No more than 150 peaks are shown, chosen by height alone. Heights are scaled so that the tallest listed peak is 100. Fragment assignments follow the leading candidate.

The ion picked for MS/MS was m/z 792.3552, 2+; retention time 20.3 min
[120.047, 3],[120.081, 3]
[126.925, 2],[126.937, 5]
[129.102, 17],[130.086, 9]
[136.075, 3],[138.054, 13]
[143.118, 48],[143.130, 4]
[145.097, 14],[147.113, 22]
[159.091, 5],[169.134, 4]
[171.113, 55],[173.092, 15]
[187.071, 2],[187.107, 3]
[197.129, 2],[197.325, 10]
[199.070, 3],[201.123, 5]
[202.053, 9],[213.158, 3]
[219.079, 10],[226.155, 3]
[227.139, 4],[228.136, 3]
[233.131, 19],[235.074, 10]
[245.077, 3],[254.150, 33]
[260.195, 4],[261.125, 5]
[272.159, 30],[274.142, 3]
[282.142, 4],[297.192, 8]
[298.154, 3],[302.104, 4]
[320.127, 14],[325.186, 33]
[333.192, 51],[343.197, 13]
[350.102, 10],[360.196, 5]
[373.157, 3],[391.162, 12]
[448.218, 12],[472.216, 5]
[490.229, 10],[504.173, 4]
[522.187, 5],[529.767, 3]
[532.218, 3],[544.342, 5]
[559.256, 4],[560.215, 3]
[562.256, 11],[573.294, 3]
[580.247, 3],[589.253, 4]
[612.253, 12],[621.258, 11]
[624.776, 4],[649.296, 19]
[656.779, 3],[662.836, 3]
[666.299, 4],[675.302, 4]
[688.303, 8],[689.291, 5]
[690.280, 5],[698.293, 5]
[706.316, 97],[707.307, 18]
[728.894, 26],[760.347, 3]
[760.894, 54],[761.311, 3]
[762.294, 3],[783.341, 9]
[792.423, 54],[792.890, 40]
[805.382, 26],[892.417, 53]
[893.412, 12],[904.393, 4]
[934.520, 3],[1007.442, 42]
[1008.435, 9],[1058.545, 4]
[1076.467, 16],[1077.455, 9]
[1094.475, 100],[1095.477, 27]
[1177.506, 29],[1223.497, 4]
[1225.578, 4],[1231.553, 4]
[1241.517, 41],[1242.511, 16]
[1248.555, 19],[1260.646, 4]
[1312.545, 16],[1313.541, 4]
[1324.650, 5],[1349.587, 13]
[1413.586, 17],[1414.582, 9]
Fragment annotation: 147.113 is y1 | 333.192 is y2 | 448.218 is y3 | 562.256 is y4 | 649.296 is y5 | 706.316 is y6 | 805.382 is y7 | 892.417 is y8 | 1007.442 is y9 | 1094.475 is y10 | 1241.517 is y11 | 621.258 is y11^2+ | 1312.545 is y12 | 656.779 is y12^2+ | 1413.586 is y13 | 707.307 is y13^2+ | 171.113 is b2 | 272.159 is b3 | 343.197 is b4 | 490.229 is b5 | 129.102 is y1-H2O | 130.086 is y1-NH3 | 688.303 is y6-H2O | 689.291 is y6-NH3 | 1076.467 is y10-H2O | 1077.455 is y10-NH3 | 1177.506 is y11-CH4SO | 1223.497 is y11-H2O | 612.253 is y11-H2O^2+ | 1248.555 is y12-CH4SO | 624.776 is y12-CH4SO^2+ | 1349.587 is y13-CH4SO | 675.302 is y13-CH4SO^2+ | 698.293 is y13-H2O^2+ | 254.150 is b3-H2O | 325.186 is b4-H2O | 472.216 is b5-H2O | 559.256 is b6-H2O | 761.311 is b8-H2O | 143.118 is a2 | 783.341 is p-H2O^2+ | 145.097 is int TA-CO | 173.092 is int TA | 187.107 is int SV | 201.123 is int VT | 219.079 is int AM(ox) | 235.074 is int M(ox)S | 320.127 is int TAM(ox) | 350.102 is int M(ox)SD | 159.091 is immonium W | 893.412 is y8 isotope | 1095.477 is y10 isotope | 1242.511 is y11 isotope | 1313.541 is y12 isotope | 1414.582 is y13 isotope
ID: AVTAM(ox)SDSVGSNDWK
Confidence: 99%
Competing matches: none close
Modified residues: oxidation on M5
Precursor mass error: +1.6 ppm
Bond coverage: 13 of 14
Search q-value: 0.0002
Measured neutral mass: 1582.696 Da
Order not shown by the fragments: A1-V2

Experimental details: The proteins underwent trypsin digestion. Ion dissociation was performed by HCD.